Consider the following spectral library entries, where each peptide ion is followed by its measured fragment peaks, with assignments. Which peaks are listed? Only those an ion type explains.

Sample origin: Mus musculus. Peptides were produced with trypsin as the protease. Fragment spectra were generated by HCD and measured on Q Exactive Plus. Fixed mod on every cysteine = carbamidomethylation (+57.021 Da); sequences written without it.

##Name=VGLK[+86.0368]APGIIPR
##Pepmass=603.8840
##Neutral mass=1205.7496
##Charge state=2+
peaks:
129.10:3 a2, 155.08:2 int. PG, 157.10:4 b2, 175.12:4 y1, 255.15:7 y2-17, 258.18:6 int. K[+86.0368]A-28, 268.17:8 int. PGI, 270.18:3 b3, 272.17:13 y2, 286.18:6 int. K[+86.0368]A
326.71:4 y6^2, 328.22:4 int. LK[+86.0368], 381.25:3 int. PGII, 399.26:3 int. LK[+86.0368]A, 484.31:3 b4, 555.36:7 y5, 635.39:3 y6-17, 652.42:100 y6, 723.45:60 y7, 937.59:23 y8
1050.67:3 y9, 1107.68:5 y10
ID confidence: fairly high, 90%